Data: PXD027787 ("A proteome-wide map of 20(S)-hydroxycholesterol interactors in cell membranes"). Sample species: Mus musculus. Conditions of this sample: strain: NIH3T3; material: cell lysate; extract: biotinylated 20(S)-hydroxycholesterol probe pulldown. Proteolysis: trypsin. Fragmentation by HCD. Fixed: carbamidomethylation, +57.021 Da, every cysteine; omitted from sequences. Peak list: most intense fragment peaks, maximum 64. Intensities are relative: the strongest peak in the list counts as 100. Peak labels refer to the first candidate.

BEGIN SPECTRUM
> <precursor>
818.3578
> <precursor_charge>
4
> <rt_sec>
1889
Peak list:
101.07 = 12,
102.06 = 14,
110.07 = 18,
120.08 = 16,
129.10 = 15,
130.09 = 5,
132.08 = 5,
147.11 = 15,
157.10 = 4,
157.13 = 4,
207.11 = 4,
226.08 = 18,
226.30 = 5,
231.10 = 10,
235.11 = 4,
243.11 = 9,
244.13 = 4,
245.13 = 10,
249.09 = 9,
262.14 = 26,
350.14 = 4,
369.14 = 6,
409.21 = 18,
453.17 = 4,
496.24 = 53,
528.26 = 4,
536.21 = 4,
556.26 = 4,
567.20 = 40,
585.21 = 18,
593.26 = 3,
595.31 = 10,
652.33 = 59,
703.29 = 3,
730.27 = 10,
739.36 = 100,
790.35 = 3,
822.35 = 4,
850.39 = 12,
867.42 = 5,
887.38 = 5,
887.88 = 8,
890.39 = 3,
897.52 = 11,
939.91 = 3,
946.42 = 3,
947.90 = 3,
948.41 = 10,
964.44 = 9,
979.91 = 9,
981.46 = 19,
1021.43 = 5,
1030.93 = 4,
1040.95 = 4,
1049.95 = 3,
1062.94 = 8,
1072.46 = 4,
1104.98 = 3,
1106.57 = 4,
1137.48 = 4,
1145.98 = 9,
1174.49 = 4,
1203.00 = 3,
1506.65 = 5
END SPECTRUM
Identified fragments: 147.11 = y(1) +K | 262.14 = y(2) +D | 409.21 = y(3) +F | 496.24 = y(4) +S | 595.31 = y(5) +V | 652.33 = y(6) +G | 739.36 = y(7) +S | 867.42 = y(8) +Q | 981.46 = y(9) +N | 249.09 = b(2) +M(ox)T | 556.26 = b(5) +VAH | 703.29 = b(6) +M(ox) | 1506.65 = b(12) | 822.35 = b(13) 2+ +H | 979.91 = b(16) 2+ +EAD | 129.10 = y(1)-H2O | 130.09 = y(1)-NH3 | 244.13 = y(2)-H2O | 850.39 = y(8)-NH3 | 964.44 = y(9)-NH3 | 1021.43 = b(17)-H2O 2+ | 528.26 = a(5) | 157.10 = internal GV | 207.11 = internal SF-CO | 231.10 = internal TE | 235.11 = internal SF | 243.11 = internal NQ | 350.14 = internal SFD | 453.17 = internal HEAD | 101.07 = immonium Q | 102.06 = immonium E | 110.07 = immonium H | 120.08 = immonium F
ID: M(ox)TVAHM(ox)WFDNQIHEADTTENQSGVSFDK (0.99)
Modified residues: oxidation on M1 and oxidation on M6; Formula: C139H204N38O50S2; Bonds covered: 15 of 27; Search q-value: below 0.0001; Source protein: Sodium/potassium-transporting ATPase subunit alpha-1 (Atp1a1, Q8VDN2); Taxon: Mus musculus; Measured neutral mass: 3269.402 Da; Order taken from the database: M1-T2, V3-H5, W7-I12, E14-D16, T17-E19